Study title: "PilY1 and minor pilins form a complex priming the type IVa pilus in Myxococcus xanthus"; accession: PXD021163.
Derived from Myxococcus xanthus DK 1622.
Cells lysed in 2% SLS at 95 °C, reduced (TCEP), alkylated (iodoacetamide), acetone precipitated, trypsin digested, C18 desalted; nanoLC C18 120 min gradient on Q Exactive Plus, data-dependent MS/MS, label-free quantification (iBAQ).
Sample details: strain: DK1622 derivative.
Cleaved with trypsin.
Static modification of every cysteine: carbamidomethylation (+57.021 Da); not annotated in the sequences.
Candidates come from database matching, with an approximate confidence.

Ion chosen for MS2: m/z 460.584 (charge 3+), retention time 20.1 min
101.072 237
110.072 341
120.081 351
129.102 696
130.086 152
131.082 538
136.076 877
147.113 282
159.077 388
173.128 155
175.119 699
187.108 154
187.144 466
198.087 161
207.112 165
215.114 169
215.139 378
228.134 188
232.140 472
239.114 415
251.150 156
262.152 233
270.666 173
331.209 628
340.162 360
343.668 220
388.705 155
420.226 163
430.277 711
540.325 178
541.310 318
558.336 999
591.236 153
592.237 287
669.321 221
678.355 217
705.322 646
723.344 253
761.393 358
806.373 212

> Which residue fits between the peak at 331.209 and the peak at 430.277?
Here the gap is 99.068, a match for valine (V) with its residue mass of 99.068.

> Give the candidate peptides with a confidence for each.
THTPAGGTVQVVGR (prob. 99%)

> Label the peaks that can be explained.
- 101.072: imm Q
- 110.072: imm H
- 131.082: internal GT-CO
- 159.077: internal GT
- 175.119: y1+
- 215.114: y2-NH3+
- 228.134: internal VQ
- 232.140: y2+
- 239.114: b2+
- 331.209: y3+
- 340.162: b3+
- 430.277: y4+
- 541.310: y5-NH3+
- 558.336: y5+
- 723.344: b8+

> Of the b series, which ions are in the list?
b2, b3 and b8.

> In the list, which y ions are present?
y1, y2, y3, y4 and y5.

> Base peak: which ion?
The annotation at m/z 558.336 is y5+, which stands for the last 5 residues (QVVGR), charge 1+.